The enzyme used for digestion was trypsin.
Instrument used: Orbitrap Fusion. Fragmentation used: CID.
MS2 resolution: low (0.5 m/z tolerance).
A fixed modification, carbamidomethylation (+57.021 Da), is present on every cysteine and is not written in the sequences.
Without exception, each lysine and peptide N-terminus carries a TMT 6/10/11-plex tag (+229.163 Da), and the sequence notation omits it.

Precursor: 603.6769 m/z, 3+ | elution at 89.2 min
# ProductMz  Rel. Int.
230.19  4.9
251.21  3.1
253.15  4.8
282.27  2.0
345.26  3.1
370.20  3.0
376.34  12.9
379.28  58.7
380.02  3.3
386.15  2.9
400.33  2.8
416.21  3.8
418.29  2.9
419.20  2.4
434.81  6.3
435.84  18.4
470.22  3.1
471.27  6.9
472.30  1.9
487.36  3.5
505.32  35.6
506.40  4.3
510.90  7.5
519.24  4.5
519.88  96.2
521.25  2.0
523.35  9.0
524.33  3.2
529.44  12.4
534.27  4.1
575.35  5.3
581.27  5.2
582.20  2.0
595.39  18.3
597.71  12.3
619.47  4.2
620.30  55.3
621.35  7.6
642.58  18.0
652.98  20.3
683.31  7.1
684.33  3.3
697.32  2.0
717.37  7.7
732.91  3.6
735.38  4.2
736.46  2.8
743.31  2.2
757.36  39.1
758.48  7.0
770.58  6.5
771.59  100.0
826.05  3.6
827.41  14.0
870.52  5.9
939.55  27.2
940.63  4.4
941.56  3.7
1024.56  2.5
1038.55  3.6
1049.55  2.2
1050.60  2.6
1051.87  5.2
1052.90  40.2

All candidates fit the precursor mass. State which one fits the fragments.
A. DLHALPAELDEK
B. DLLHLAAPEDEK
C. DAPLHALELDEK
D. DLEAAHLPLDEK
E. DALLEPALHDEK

Pick E, DALLEPALHDEK. Count of matched b and y ions: 9 for A, 10 for B, 12 for C, 11 for D and 24 for E.

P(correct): 99%
Annotation: {"b1": 345.26, "y1": 376.34, "y4^2": 379.28, "b2": 416.21, "y5^2": 435.84, "y2-H2O": 487.36, "y2": 505.32, "y2 13C": 506.40, "y7^2": 519.88, "b3": 529.44, "b9^2": 595.39, "p-H2O^3": 597.71, "y3": 620.30, "y3 13C": 621.35, "b4": 642.58, "b10^2": 652.98, "y4": 757.36, "y4 13C": 758.48, "b5": 771.59, "y5": 870.52, "b7": 939.55, "b7 13C": 940.63, "y7": 1038.55, "b8": 1052.90}